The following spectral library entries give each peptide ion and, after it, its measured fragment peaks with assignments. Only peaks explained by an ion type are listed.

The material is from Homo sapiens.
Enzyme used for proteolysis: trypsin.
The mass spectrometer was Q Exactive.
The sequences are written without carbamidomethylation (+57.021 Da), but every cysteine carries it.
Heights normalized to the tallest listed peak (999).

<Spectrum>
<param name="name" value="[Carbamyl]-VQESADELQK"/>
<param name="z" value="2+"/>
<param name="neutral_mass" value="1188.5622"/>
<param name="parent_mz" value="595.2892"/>
<x>129.102 790.392 919.430 515.246 632.322 517.299 147.113 143.081 271.139 275.171 703.362 388.255 901.424</x>
<height>999 945 924 649 611 463 431 423 393 383 373 296 279</height>
<label>"y1-18" "y7" "y8" "y9-18^2" "y5" "y4" "y1" "b1" "b2" "y2" "y6" "y3" "y8-18"</label>
</Spectrum>
Match probability: 0.90